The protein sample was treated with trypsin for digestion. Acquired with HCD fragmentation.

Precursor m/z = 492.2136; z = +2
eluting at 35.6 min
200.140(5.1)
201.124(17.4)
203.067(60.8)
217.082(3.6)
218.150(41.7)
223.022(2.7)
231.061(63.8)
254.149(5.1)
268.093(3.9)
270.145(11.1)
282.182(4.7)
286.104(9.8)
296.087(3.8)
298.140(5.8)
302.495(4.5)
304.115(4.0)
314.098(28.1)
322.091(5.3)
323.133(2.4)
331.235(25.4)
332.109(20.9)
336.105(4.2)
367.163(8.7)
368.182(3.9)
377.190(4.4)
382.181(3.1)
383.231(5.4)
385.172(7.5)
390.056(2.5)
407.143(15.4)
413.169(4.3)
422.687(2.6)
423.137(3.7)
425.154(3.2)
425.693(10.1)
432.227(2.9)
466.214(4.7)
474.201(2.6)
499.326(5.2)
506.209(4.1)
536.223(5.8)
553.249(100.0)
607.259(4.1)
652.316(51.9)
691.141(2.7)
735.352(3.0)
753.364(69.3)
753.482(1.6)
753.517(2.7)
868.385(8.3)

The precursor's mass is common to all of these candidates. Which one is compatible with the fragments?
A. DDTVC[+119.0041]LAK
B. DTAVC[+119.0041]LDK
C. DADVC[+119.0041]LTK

A - DDTVC[+119.0041]LAK. Matches among the b and y ions: 9 for A, 2 for B and 1 for C.

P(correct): 0.90
Assigned peaks: 553.249 [y4], 753.364 [y6], 231.061 [b2], 203.067 [a2], 652.316 [y5], 218.150 [y2], 314.098 [b3-H2O], 331.235 [y3], 332.109 [b3], 201.124 [y2-NH3], 407.143 [internal C[+119.0041]LA], 425.693 [y7-H2O^2], 868.385 [y7], 536.223 [y4-NH3], 322.091 [internal VC[+119.0041]], 200.140 [y2-H2O], 377.190 [y6^2], 413.169 [b4-H2O], 336.105 [internal C[+119.0041]L], 506.209 [internal VC[+119.0041]LA], 304.115 [a3], 368.182 [y6-H2O^2], 423.137 [internal TVC[+119.0041]], 217.082 [internal DT], 735.352 [y6-H2O]